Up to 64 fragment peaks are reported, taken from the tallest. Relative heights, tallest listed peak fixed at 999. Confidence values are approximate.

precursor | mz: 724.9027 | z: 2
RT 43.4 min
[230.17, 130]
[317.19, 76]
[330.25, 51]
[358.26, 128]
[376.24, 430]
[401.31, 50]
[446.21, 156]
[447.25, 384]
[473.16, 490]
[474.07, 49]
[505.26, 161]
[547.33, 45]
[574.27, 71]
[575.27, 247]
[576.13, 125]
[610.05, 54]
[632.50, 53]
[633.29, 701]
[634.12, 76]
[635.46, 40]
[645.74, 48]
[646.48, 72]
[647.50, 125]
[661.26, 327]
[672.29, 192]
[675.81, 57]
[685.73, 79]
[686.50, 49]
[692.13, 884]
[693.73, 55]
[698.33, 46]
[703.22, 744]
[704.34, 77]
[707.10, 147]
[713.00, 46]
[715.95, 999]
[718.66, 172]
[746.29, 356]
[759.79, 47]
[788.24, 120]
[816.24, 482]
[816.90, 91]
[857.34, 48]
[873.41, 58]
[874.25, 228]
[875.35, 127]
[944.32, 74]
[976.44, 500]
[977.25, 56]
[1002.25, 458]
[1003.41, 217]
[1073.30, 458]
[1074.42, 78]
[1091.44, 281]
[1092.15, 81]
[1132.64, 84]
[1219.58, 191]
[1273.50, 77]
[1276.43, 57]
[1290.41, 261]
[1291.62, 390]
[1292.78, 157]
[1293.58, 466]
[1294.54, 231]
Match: [TMT6plex]-SEEQIGEAK[TMT6plex], firm
Theoretical neutral mass: 1447.7924 Da; Precursor mass error: -1.1 ppm; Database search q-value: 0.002; Protein's organism: Mus musculus; Order not fixed by the main ion series: none
Labelled peaks:
y1-H2O 358.26
y1 376.24
b2 446.21
y2 447.25
a3 547.33
b3 575.27
y4 633.29
y4 isotope 634.12
b4 703.22
b4 isotope 704.34
p-H2O^2 715.95
y5 746.29
a5 788.24
b5 816.24
y6-NH3 857.34
b6 873.41
y6 874.25
y6 isotope 875.35
b7 1002.25
b8 1073.30
b8 isotope 1074.42
y8 1132.64

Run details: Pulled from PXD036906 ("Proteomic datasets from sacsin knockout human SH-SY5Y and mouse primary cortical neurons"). The sample was prepared from Mus musculus. Enzyme: trypsin. Fragmentation = CID. Fragments were measured at unit resolution, so match them within 0.5 m/z.